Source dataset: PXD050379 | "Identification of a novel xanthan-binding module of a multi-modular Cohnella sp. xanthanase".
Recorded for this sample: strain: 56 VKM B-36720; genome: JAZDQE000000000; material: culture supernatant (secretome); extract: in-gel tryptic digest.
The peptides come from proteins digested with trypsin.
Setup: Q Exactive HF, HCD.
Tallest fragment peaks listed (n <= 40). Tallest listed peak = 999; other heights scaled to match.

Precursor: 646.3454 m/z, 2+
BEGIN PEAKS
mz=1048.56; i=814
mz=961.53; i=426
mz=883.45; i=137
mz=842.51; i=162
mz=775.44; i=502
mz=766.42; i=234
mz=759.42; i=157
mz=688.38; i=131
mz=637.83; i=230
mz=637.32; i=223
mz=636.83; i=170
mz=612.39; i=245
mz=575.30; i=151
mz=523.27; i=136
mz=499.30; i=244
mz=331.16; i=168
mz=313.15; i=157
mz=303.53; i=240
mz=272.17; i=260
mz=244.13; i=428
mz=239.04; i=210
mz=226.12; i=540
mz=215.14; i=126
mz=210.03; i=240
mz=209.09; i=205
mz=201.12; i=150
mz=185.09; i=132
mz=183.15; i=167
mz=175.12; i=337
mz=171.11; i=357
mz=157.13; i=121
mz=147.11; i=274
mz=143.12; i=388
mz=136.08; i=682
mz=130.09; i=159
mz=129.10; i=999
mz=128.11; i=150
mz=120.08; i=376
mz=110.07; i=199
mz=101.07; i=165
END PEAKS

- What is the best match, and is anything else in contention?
  DKSWYIQVPR (confident, 99%)

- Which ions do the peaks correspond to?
  101.07  imm Q
136.08  imm Y
175.12  y1
226.12  b2-H2O
244.13  b2
272.17  y2
313.15  b3-H2O
331.16  b3
499.30  y4
612.39  y5
637.83  prec-NH3 2+
775.44  y6
961.53  y7
1048.56  y8

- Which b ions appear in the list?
  b2 and b3.

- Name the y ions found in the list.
  y1, y2, y4, y5, y6, y7 and y8.

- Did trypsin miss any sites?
  Number missed: 1, directly after K2.

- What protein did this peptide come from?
  RNA polymerase sigma-B factor (DFP98_13964, A0A3D9I5Q5, Cohnella phaseoli), residues 99 to 108; it is shared, with other genes numbering 1.